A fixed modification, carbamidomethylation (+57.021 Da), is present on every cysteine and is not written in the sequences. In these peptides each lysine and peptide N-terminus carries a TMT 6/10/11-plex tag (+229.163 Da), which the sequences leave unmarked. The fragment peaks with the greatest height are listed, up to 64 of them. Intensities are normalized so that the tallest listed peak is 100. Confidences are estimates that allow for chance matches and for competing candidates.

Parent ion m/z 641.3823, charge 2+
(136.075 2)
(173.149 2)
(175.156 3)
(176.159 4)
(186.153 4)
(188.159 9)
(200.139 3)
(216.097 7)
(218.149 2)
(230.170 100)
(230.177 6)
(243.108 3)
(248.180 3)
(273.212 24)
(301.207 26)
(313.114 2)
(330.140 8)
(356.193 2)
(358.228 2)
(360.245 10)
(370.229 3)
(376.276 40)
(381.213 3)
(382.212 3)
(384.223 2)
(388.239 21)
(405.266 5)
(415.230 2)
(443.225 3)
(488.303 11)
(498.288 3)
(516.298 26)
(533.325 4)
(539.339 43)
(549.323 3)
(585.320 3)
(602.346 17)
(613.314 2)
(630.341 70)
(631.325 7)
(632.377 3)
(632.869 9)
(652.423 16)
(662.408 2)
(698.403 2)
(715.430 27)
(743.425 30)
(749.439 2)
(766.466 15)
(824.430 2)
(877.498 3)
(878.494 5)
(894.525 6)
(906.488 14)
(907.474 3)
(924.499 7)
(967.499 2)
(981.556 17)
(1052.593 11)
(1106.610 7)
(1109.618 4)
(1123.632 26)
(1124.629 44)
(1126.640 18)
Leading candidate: ASQNIYK
ID confidence: 0.99
Modifications: only the fixed ones
Elemental formula: C52[13C]8H98N12[15N]2O16
Intensity explained: 74%
Cleavages seen: 6 of 6
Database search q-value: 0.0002
Peak labels: intact tag = 230.170; b4+ = 630.341; y2+ = 539.339; y1+ = 376.276; b5+ = 743.425; a5+ = 715.430; b3+ = 516.298; b1+ = 301.207; a1+ = 273.212; b2+ = 388.239; y6+ = 981.556; a4+ = 602.346; y3+ = 652.423; y4+ = 766.466; b6+ = 906.488; a3+ = 488.303; a2+ = 360.245; parent-NH3++ = 632.869; internal SQN = 330.140; internal SQ = 216.097; y5+ = 894.525; a6+ = 878.494; parent-H2O++ = 632.377; y5-NH3+ = 877.498; internal QN = 243.108; b2-H2O+ = 370.229; internal SQNI = 443.225; b3-H2O+ = 498.288; Imm-Y = 136.075; y4-NH3+ = 749.439; b4-NH3+ = 613.314; internal QNI = 356.193

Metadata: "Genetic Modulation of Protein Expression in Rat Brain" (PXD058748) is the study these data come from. Source species: Rattus norvegicus. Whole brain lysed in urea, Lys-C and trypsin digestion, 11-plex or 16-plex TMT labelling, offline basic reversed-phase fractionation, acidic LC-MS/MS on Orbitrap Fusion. Experimental condition: material: whole brain. Cleaved with trypsin. Instrument used: Orbitrap Fusion. Fragmentation used: HCD.